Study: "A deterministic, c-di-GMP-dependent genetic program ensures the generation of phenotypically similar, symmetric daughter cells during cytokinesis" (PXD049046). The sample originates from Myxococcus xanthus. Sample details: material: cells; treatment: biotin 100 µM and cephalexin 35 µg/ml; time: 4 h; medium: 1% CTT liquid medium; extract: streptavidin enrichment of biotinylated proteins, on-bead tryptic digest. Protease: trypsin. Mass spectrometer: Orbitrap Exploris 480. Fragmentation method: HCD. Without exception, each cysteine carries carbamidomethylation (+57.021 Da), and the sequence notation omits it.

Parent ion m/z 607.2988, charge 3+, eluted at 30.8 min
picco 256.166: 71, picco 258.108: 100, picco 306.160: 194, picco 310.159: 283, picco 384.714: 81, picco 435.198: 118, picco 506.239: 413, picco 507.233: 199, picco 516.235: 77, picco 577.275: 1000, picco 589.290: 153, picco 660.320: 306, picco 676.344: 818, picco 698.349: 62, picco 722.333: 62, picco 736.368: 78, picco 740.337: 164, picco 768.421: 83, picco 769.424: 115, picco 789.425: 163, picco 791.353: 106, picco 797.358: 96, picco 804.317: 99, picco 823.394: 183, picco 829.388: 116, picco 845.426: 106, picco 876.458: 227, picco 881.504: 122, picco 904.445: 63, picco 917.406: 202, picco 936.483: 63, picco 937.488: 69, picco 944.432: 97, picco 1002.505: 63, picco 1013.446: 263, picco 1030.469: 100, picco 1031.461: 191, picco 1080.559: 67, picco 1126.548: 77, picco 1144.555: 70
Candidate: AGEAGK(+226.08)GFSIVAAEMR, probability 85%
Monoisotopic mass: 1818.8757 Da
Error: -0.6 ppm
Backbone bonds with an ion: 11 of 15
Neutral mass: 1818.875 Da
Annotation: 577.275 y5, 676.344 y6, 506.239 y4, 1013.446 b9-H2O, 876.458 y8, 507.233 b9-H2O^2, 306.160 y2, 1031.461 b9, 823.394 b15^2, 740.337 b6, 789.425 y7, 435.198 y3, 258.108 b3, 944.432 b8, 797.358 b7, 1126.548 b10-H2O, 516.235 b9^2, 1144.555 b10, 1080.559 y10, 722.333 b6-H2O